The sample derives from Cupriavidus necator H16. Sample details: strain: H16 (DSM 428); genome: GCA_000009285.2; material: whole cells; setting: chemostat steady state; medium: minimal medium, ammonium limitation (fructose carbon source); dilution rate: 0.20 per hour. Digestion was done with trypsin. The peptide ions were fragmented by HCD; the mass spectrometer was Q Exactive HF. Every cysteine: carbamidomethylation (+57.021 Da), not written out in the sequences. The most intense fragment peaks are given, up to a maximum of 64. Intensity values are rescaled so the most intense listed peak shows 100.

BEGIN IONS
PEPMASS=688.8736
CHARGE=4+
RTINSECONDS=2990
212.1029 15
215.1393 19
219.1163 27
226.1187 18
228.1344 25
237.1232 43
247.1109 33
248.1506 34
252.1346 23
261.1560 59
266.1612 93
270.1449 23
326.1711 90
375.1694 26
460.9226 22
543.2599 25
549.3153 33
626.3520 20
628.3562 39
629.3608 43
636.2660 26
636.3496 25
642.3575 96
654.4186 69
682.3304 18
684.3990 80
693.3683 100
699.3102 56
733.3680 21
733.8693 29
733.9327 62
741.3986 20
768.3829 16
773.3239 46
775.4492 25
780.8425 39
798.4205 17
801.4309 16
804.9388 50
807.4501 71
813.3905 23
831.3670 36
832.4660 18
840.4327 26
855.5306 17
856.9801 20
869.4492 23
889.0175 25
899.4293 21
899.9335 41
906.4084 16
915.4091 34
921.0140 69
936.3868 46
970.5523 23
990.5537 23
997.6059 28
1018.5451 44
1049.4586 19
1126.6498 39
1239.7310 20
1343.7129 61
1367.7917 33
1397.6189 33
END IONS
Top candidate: GNPNALM[+15.9949]VVGAVM[+15.9949]VGAIETNKPPVTLK
Match confidence: 90%
Mods: oxidation on M7 and oxidation on M13
Elemental formula: C120H206N32O37S2
Mass error: -0.4 ppm
Intensity explained: 28%
Bonds covered: 10 of 26
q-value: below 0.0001
Protein: Probable extra-cytoplasmic solute receptor,putative component of transport system, tripartite tricarboxylate transport (TTT) family (H16_A3718, Q0K5E7)
Position in protein: 88-114
Species: Cupriavidus necator
Order taken from the database: G1-V8, G10-A11, G15-A16, T19-K21, P22-K27
Fragment annotation: 228.1344 internal VGA, 375.1694 internal GAVM[+15.9949], 543.2599 internal PNALM[+15.9949], 654.4186 y6, 684.3990 y13^2, 733.9327 y14^2, 775.4492 y15-CH4SO^2, 807.4501 y15^2, 813.3905 b8, 856.9801 y16^2, 889.0175 y18-CH4SO^2, 921.0140 y18^2, 970.5523 y19^2, 997.6059 y9, 1126.6498 y10, 1239.7310 y11, 1367.7917 y13